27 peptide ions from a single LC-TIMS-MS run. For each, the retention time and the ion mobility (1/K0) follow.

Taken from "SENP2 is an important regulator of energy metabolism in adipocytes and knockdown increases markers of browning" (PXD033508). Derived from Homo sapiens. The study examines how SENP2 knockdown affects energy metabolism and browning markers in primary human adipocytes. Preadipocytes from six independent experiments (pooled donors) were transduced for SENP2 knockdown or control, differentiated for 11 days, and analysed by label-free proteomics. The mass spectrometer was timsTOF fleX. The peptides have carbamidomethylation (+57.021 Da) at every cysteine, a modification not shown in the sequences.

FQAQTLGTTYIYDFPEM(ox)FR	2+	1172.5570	68.3	1.222
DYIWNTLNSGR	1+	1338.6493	47.0	1.543
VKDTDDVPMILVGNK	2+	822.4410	34.6	1.058
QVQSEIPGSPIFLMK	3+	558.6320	55.1	0.812
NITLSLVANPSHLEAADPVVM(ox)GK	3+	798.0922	47.7	1.025
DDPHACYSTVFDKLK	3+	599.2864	33.2	0.859
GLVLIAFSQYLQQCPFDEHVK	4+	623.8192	79.0	0.821
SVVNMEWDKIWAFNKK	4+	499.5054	55.1	0.769
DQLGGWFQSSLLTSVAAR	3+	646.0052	76.3	0.891
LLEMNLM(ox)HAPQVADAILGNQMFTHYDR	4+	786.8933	70.0	1.003
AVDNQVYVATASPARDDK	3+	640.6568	11.0	0.902
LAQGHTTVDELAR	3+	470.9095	8.1	0.751
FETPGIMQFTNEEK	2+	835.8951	46.4	1.036
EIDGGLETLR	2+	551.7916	25.3	0.864
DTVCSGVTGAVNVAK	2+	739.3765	19.1	0.970
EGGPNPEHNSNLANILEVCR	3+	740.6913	39.2	0.870
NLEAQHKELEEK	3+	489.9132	5.1	0.761
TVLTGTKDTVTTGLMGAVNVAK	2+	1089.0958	42.1	1.261
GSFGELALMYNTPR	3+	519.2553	53.1	0.829
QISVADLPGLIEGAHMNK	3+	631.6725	59.3	0.927
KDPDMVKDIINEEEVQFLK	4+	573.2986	62.8	0.843
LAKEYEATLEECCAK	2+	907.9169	16.7	1.078
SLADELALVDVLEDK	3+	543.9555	78.8	0.824
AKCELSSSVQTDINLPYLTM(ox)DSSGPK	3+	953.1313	46.1	0.998
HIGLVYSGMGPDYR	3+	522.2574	30.4	0.844
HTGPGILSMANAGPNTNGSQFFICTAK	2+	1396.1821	49.9	1.332
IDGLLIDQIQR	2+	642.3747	44.6	0.925